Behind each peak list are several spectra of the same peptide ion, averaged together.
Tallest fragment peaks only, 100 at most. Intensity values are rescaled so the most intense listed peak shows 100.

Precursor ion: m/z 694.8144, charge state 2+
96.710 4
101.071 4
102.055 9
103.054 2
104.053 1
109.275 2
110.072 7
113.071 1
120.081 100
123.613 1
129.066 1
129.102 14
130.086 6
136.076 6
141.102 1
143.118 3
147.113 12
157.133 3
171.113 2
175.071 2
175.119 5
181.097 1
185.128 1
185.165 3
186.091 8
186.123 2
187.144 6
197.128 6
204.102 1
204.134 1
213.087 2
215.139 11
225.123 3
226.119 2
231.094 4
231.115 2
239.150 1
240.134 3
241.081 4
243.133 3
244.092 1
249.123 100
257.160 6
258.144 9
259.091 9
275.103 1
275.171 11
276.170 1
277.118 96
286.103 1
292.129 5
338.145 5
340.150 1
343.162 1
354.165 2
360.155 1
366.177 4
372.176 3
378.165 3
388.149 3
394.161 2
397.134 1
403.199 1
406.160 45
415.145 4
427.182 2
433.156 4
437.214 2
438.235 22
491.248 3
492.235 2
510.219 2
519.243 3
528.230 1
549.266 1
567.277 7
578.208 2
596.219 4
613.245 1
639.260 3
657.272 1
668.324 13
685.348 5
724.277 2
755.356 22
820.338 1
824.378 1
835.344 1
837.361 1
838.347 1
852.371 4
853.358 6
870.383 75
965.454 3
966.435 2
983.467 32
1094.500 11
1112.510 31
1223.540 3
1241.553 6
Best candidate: FEELN[+0.9840]STEYQK (confidence 0.99)
Elemental formula: C61H89N13O24
Calculated monoisotopic mass: 1387.6143 Da
Bond coverage: 10 of 10
Protein match: Energy-dependent translational throttle protein EttA (ettA, P0A9W3)
Location: 294-304
Taxon: Escherichia coli
Residues whose order the peaks leave open: none
Fragment ions: {"147.113": "y1", "275.171": "y2", "438.235": "y3", "567.277": "y4", "668.324": "y5", "755.356": "y6", "870.383": "y7", "983.467": "y8", "492.235": "y8^2", "1112.510": "y9", "1241.553": "y10", "277.118": "b2", "406.160": "b3", "519.243": "b4", "129.102": "y1-H2O", "130.086": "y1-NH3", "257.160": "y2-H2O", "258.144": "y2-NH3", "549.266": "y4-H2O", "852.371": "y7-H2O", "853.358": "y7-NH3", "427.182": "y7-NH3^2", "965.454": "y8-H2O", "966.435": "y8-NH3", "1094.500": "y9-H2O", "1223.540": "y10-H2O", "388.149": "b3-H2O", "249.123": "a2", "378.165": "a3", "491.248": "a4", "213.087": "TE-H2O internal", "215.139": "EL-CO internal", "225.123": "EL-H2O internal", "231.094": "TE internal", "241.081": "EE-H2O internal", "243.133": "EL internal", "259.091": "EE internal", "292.129": "YQ internal", "354.165": "EEL-H2O internal", "372.176": "EEL internal", "394.161": "TEY internal", "433.156": "N[+0.9840]STE internal", "101.071": "Imm-Q", "102.055": "Imm-E", "120.081": "Imm-F", "136.076": "Imm-Y", "276.170": "y2 iso1"}

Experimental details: The sample was prepared from Escherichia coli. Fragmentation was carried out by HCD.